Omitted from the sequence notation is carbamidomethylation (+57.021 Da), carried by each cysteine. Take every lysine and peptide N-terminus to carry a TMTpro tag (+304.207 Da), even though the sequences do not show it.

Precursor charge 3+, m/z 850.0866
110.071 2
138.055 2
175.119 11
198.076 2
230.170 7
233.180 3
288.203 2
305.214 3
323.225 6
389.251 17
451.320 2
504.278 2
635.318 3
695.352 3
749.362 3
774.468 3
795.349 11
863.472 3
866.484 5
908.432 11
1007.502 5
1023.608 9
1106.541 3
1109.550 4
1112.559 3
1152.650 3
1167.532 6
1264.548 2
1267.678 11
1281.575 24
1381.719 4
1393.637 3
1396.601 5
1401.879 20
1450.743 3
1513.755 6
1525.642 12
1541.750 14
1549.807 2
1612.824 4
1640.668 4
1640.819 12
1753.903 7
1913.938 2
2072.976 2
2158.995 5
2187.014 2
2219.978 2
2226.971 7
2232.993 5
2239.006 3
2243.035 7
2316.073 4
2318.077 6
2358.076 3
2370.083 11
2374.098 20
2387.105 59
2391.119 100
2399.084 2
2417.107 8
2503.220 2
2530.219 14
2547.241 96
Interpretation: GNKDEDNCVICMDTIR (confident, 99%)
Formula: C91[13C]14H176N26[15N]4O36S3 | Precursor error: +0.1 ppm | Explained intensity: 32% | Cleavages seen: 15 of 15 | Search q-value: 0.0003 | Protein match: E3 ubiquitin-protein ligase (Dtx3l, D3Z8X6) | Position in protein: 617-632 | Organism: Rattus norvegicus | Order taken from the database: none
Annotated peaks:
* 175.119 = y1+
* 288.203 = y2+
* 305.214 = whole tag
* 389.251 = y3+
* 504.278 = y4+
* 635.318 = y5+
* 795.349 = y6+
* 908.432 = y7+
* 1007.502 = y8+
* 1023.608 = b4+
* 1152.650 = b5+
* 1167.532 = y9+
* 1264.548 = y10-NH3+
* 1267.678 = b6+
* 1281.575 = y10+
* 1381.719 = b7+
* 1396.601 = y11+
* 1513.755 = a8+
* 1525.642 = y12+
* 1541.750 = b8+
* 1612.824 = a9+
* 1640.668 = y13+
* 1640.819 = b9+
* 1753.903 = b10+
* 1913.938 = b11+
* 2072.976 = y14+
* 2187.014 = y15+
* 2243.035 = b14-H2O+

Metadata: The specimen is from Rattus norvegicus. Conditions of this sample: material: hippocampus; time: young adult (8 weeks old at start); tmt mix: ethanol gavage and water gavage rats; fraction: 20. Enzyme used for proteolysis: trypsin. Acquisition was done on Q Exactive HF.